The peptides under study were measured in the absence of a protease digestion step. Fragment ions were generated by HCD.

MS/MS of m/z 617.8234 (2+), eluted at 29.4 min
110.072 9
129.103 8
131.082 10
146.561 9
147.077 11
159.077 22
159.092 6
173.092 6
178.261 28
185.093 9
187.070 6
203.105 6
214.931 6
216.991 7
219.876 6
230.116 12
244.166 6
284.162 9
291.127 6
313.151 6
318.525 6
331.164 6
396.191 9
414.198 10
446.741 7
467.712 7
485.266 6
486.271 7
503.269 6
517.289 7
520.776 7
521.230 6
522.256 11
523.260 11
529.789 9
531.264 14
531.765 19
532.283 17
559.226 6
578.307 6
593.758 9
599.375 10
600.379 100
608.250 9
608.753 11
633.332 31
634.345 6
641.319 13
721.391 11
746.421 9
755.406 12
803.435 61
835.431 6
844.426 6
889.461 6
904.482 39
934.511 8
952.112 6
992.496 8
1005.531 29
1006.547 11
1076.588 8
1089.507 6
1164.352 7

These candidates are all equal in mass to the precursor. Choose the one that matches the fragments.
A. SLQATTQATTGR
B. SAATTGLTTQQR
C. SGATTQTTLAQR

(B)

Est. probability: 99%
Marked peaks: 803.44 y7 | 904.48 y8 | 633.33 y5 | 1005.53 y9 | 159.08 b2 | 532.28 y4 | 230.12 b3 | 131.08 a2 | 414.20 b5-H2O | 746.42 y6 | 529.79 y10-H2O²⁺ | 1076.59 y10 | 313.15 b4-H2O | 503.27 y9²⁺ | 331.16 b4